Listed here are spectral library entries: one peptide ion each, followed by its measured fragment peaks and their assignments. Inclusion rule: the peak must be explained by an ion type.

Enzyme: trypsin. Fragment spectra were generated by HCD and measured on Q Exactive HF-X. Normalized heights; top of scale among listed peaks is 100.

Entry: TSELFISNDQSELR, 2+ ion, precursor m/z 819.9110
948.449 100 <y8+>
1061.535 65 <y9+>
1208.606 51 <y10+>
318.133 43 <b3+>
300.123 38 <b3-H2O+>
431.220 26 <b4+>
861.417 19 <y7+>
578.290 16 <b5+>
632.344 15 <y5+>
560.279 15 <b5-H2O+>
171.078 15 <b2-H2O+>
189.089 12 <b2+>
261.163 11 <internal-LF>
330.170 11 <internal-SEL>
1321.691 11 <y11+>
120.082 11 <Imm-F>
175.121 10 <y1+>
243.137 10 <internal-EL>
413.209 10 <b4-H2O+>
747.373 9 <y6+>
550.293 9 <a5+>
288.206 9 <y2+>
504.284 8 <y4+>
244.096 8 <internal-DQ>
233.168 8 <internal-LF-CO>
403.224 7 <a4+>
102.057 7 <Imm-E>
216.101 6 <internal-QS>
215.142 6 <internal-EL-CO>
217.084 6 <internal-SE>
931.424 6 <y8-NH3+>
Posterior probability: 99%

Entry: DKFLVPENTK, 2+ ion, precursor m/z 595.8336
588.307 100 <y5+>
129.104 73 <y1-H2O+>
226.122 34 <b2-H2O+>
947.531 31 <y8+>
147.115 30 <y1+>
687.373 29 <y6+>
244.132 26 <b2+>
800.462 24 <y7+>
102.057 21 <Imm-E>
391.203 21 <b3+>
603.360 12 <b5+>
504.290 12 <b4+>
130.088 12 <y1-NH3+>
Posterior probability: 99%

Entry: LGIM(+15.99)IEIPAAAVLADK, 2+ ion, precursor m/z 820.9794
855.503 100 <y9+>
1097.632 47 <y11+>
431.238 42 <b4+>
968.589 34 <y10+>
1210.722 29 <y12+>
147.115 25 <y1+>
673.369 23 <b6+>
446.268 23 <y4+>
261.129 22 <internal-IM(+15.99)>
284.200 21 <b3+>
318.152 21 <internal-GIM(+15.99)>
233.134 17 <internal-IM(+15.99)-CO>
616.374 16 <y6+>
214.121 15 <internal-AAA>
390.175 14 <internal-M(+15.99)IE>
129.104 13 <y1-H2O+>
130.088 11 <y1-NH3+>
503.259 10 <internal-IM(+15.99)IE>
171.115 9 <b2+>
Posterior probability: 99%

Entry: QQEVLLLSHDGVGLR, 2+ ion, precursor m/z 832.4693
823.961 100 <p-NH3++>
823.465 70 <p-H2O++>
840.442 53 <y8+>
953.529 48 <y9+>
1066.613 38 <y10+>
468.214 30 <b4-NH3+>
501.320 30 <y5+>
1179.697 28 <y11+>
369.144 27 <b3-NH3+>
581.301 22 <b5-NH3+>
753.409 20 <y7+>
240.100 18 <b2-NH3+>
1407.805 13 <y13+>
257.127 13 <b2+>
1278.768 13 <y12+>
386.171 12 <b3+>
467.230 11 <b4-H2O+>
694.383 10 <b6-NH3+>
175.121 10 <y1+>
345.229 9 <y3+>
598.331 9 <b5+>
616.349 9 <y6+>
368.162 9 <b3-H2O+>
485.243 8 <b4+>
239.117 7 <b2-H2O+>
580.318 7 <b5-H2O+>
590.358 6 <y11++>
Posterior probability: 99%

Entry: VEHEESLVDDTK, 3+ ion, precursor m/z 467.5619
577.290 100 <y5+>
129.104 94 <y1-H2O+>
248.163 90 <y2+>
478.220 87 <y4+>
201.126 78 <a2+>
147.115 55 <y1+>
711.303 54 <b6+>
110.073 51 <Imm-H>
693.292 39 <b6-H2O+>
130.088 26 <y1-NH3+>
806.375 24 <b7-H2O+>
363.191 23 <y3+>
102.057 21 <Imm-E>
366.182 18 <b3+>
624.269 17 <b5+>
824.384 17 <b7+>
Posterior probability: 99%

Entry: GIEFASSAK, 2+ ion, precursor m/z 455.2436
143.120 100 <a2+>
739.372 40 <y7+>
171.115 25 <b2+>
610.327 25 <y6+>
463.257 19 <y5+>
392.219 15 <y4+>
721.361 10 <y7-H2O+>
305.186 9 <y3+>
129.104 5 <y1-H2O+>
102.057 5 <Imm-E>
218.153 5 <y2+>
147.115 4 <y1+>
300.160 4 <b3+>
120.083 3 <Imm-F>
330.149 3 <internal-EFA-H2O>
249.126 3 <internal-EF-CO>
259.111 3 <internal-EF-H2O>
277.122 2 <internal-EF>
130.088 2 <y1-NH3+>
348.159 2 <internal-EFA>
445.246 1 <y5-H2O+>
374.213 1 <y4-H2O+>
219.116 1 <internal-FA>
446.240 1 <p-H2O++>
Posterior probability: 99%